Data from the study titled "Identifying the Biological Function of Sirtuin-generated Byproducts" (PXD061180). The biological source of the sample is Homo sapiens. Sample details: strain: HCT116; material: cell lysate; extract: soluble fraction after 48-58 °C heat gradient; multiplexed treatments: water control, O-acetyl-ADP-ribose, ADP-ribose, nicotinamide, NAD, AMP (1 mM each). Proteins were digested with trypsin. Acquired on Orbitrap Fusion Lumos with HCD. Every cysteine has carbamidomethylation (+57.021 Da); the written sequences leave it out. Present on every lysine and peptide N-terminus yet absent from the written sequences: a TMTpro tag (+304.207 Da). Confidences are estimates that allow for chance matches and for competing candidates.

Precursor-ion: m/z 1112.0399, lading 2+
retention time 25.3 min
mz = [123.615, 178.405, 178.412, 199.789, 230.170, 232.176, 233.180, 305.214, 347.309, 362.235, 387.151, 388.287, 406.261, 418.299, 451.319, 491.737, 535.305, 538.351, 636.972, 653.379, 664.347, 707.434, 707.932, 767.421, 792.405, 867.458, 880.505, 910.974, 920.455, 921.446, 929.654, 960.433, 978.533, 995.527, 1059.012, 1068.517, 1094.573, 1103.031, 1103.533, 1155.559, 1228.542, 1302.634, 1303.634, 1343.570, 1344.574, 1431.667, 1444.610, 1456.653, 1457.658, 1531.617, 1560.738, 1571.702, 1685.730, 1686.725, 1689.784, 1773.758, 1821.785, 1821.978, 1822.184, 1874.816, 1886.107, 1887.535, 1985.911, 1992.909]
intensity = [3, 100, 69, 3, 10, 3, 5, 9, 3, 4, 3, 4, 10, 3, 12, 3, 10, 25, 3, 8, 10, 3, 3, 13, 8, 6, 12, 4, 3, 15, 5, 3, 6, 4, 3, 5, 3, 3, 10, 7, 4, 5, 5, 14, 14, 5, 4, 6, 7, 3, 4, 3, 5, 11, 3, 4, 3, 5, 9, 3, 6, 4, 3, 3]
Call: TEEQEFCDLNDSK
Confidence: firm, 99%
Formula: C81[13C]14H149N19[15N]4O35S | Backbone bonds with an ion: 12 of 12 | Stretches of unproven order: none
Ions assigned: 305.21: tag ion; 387.15: internal EEQ; 406.26: b1; 451.32: y1; 535.31: b2; 538.35: y2; 653.38: y3; 664.35: b3; 767.42: y4; 792.41: b4; 880.51: y5; 921.45: b5; 995.53: y6; 1068.52: b6; 1103.03: prec-H2O(2+); 1103.53: prec-NH3(2+); 1155.56: y7; 1228.54: b7; 1302.63: y8; 1303.63: y8+i; 1343.57: b8; 1344.57: b8+i; 1431.67: y9; 1456.65: b9; 1457.66: b9+i; 1685.73: b11